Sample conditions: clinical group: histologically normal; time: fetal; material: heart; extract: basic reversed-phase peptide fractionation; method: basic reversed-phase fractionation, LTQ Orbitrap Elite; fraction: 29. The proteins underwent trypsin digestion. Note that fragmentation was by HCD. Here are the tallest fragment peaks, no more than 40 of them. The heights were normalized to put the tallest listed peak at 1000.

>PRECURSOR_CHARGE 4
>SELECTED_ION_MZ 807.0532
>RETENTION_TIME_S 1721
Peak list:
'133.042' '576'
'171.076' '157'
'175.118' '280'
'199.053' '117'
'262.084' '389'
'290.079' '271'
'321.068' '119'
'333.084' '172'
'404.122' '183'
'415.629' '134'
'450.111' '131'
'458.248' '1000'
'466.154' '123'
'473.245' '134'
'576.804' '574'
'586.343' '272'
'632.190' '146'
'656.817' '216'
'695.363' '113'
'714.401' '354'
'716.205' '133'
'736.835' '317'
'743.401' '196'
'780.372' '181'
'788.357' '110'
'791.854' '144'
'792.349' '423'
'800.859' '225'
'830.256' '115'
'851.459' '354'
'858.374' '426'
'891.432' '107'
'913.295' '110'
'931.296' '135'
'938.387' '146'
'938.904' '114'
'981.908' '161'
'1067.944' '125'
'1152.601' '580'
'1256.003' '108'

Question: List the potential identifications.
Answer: C[+57.0215]EC[+57.0215]EHNTC[+57.0215]GDSC[+57.0215]DQC[+57.0215]C[+57.0215]PGFHQKPWR - very strong, 99%

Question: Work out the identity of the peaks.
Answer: {"a1": 133.042, "y1": 175.118, "a2": 262.084, "b2": 290.079, "int(C[+57.0215]C[+57.0215])": 321.068, "int(C[+57.0215]GD)": 333.084, "int(C[+57.0215]DQ)": 404.122, "b6^2": 415.629, "b3": 450.111, "y3": 458.248, "b7^2": 466.154, "y9^2": 576.804, "y4": 586.343, "b10^2": 632.190, "y10^2": 656.817, "int(PGFHQK)": 695.363, "y5": 714.401, "b5": 716.205, "y11^2": 736.835, "y12-17^2": 792.349, "y12^2": 800.859, "b6": 830.256, "y6": 851.459, "y13^2": 858.374, "b7-18": 913.295, "b7": 931.296, "y14^2": 938.387, "y15^2": 981.908, "y9": 1152.601}

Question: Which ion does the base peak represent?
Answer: The peak at m/z 458.248 is assigned to y3, which represents the last 3 residues (PWR), charge 1+.

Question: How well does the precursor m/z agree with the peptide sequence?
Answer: We calculate m/z 807.0531, so the error is +0.1 ppm.

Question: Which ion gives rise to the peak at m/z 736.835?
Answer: The signal at m/z 736.835 corresponds to y11^2, namely the last 11 residues (CCPGFHQKPWR), charge 2+.